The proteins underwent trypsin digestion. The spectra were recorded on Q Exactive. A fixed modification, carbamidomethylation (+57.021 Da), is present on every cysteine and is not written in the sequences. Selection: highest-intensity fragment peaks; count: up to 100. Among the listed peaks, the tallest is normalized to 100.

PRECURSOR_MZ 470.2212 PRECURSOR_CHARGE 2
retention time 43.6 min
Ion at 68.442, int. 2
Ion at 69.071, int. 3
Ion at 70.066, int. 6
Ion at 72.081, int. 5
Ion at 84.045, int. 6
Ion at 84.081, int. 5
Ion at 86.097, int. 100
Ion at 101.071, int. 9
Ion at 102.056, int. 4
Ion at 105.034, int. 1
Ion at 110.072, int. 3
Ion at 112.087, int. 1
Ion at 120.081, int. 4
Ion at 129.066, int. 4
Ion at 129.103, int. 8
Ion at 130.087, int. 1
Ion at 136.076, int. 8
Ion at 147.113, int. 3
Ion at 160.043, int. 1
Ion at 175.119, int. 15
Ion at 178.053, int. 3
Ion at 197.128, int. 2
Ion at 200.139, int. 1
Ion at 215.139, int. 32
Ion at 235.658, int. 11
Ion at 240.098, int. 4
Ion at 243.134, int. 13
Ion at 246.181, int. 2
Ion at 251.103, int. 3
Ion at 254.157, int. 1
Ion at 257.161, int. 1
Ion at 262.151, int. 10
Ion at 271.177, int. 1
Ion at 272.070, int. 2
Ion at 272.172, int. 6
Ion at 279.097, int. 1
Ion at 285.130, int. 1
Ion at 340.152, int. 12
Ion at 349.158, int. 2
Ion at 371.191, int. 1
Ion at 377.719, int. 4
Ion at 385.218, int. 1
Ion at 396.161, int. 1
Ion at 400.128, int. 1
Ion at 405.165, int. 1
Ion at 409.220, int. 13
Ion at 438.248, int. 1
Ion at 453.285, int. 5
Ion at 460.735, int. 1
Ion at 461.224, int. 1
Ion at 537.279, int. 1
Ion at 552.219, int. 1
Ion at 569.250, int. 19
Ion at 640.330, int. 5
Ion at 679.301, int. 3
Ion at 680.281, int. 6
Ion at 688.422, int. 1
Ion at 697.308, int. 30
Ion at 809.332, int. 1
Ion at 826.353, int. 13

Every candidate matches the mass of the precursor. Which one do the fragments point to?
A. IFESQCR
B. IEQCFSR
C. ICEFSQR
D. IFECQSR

Answer: B
Matching b and y ions: 2 for A, 10 for B, 3 for C and 3 for D.

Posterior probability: 0.99
Matched peaks:
175.119,y1+
262.151,y2+
409.220,y3+
569.250,y4+
285.130,y4++
697.308,y5+
349.158,y5++
826.353,y6+
243.134,b2+
371.191,b3+
552.219,y4-NH3+
679.301,y5-H2O+
680.281,y5-NH3+
340.152,y5-H2O++
809.332,y6-NH3+
405.165,y6-NH3++
215.139,a2+
84.045,imm E-H2O
86.097,imm L/I
101.071,imm Q
102.056,imm E
112.087,imm R-NH3
120.081,imm F